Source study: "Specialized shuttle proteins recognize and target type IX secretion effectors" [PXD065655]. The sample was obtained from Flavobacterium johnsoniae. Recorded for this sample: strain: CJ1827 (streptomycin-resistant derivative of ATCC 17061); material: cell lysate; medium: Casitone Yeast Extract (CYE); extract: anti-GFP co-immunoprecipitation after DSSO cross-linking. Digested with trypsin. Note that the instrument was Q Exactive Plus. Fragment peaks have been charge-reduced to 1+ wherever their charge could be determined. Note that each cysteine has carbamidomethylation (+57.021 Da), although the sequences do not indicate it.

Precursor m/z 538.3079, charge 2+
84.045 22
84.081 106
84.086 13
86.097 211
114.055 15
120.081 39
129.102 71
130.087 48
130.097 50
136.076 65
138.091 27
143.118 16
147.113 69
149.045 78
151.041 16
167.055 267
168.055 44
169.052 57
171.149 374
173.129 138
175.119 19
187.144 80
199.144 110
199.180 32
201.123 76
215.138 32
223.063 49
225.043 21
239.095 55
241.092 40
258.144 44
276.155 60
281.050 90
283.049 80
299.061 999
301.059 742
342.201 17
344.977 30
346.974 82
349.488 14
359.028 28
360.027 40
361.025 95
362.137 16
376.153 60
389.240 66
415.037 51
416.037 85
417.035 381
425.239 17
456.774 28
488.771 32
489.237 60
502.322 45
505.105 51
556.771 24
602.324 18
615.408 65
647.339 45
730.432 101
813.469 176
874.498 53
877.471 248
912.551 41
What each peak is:
mz,ion
147.11,y1 +K
276.16,y2 +E
389.24,y3 +I
502.32,y4 +L
615.41,y5 +L
730.43,y6 +D
877.47,y7 +M[Oxidation]
488.77,y8²⁺ +V
199.14,b2 +VV
129.10,y1-H2O
130.09,y1-NH3
258.14,y2-H2O
813.47,y7-CH4SO
456.77,y8-CH4SO²⁺
171.15,a2
342.20,internal-DLL
362.14,internal-VM[Oxidation]D
376.15,internal-M[Oxidation]DL
489.24,internal-M[Oxidation]DLL
84.05,imm. E-H2O
84.08,imm. K-NH3
86.10,imm. L/I
Possible identities:
1) VVM[Oxidation]DLLIEK | 99%
Mods: oxidation on M3
Elemental formula: C48H86N10O15S
Theoretical neutral mass: 1074.5995 Da
Precursor mass error: +1.6 ppm
Matched intensity: 33%
Cleavages seen: 8 of 8
Observed mass: 1074.601 Da
Stretches of unproven order: none